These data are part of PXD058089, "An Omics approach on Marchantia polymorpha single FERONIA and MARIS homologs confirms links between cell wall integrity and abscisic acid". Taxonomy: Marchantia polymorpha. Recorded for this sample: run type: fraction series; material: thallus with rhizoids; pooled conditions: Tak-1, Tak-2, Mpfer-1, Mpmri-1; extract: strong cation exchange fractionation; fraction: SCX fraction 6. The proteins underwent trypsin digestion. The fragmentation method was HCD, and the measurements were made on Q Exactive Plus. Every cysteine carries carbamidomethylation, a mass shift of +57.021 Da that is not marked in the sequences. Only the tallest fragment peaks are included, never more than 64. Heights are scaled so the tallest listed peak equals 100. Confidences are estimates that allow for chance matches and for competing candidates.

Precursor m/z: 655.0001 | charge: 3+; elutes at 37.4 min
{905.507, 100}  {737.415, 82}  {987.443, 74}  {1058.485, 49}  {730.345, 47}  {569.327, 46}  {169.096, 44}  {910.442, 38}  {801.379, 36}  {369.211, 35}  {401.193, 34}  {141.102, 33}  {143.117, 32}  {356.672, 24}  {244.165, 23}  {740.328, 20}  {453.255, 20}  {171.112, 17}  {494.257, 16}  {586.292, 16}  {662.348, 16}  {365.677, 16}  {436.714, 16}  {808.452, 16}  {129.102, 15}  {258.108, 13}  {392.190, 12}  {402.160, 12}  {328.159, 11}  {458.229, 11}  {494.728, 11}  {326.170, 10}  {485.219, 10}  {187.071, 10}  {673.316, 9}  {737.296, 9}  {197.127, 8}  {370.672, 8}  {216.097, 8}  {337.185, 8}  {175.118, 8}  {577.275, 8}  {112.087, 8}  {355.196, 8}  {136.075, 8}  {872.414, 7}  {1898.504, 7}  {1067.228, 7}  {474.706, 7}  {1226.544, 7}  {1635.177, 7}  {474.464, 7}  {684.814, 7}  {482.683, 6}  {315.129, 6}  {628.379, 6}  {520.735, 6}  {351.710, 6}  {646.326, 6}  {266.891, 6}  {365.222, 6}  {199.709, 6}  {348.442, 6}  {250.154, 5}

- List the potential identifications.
  RATEGASGAADAPAPAPVEPK [0.99]

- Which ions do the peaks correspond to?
  - y9, 905.507
- y7, 737.415
- b11, 987.443
- b12, 1058.485
- b8, 730.345
- y5, 569.327
- int(AP), 169.096
- b9, 801.379
- y7++, 369.211
- b9++, 401.193
- int(AP-CO), 141.102
- b8-H2O++, 356.672
- y2, 244.165
- y9++, 453.255
- int(PAPVE), 494.257
- b6, 586.292
- b8++, 365.677
- b10++, 436.714
- y8, 808.452
- y1-H2O, 129.102
- int(EGA), 258.108
- b9-H2O++, 392.190
- b7-H2O++, 328.159
- b4, 458.229
- int(PVE), 326.170
- b11-H2O++, 485.219
- int(EG), 187.071
- b7, 673.316
- int(PV), 197.127
- int(GAS), 216.097
- int(APAP), 337.185
- imm. R-NH3, 112.087
- y3-H2O, 355.196
- b10, 872.414
- int(GAAD), 315.129
- b12-H2O++, 520.735

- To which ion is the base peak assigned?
  The ion at m/z 905.507 is y9, corresponding to the last 9 residues (PAPAPVEPK), charge 1+.

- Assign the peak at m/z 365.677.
  At m/z 365.677 the ion is b8++, which denotes the first 8 residues (RATEGASG), charge 2+.

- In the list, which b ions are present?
  b4, b6, b7, b8, b9, b10, b11 and b12.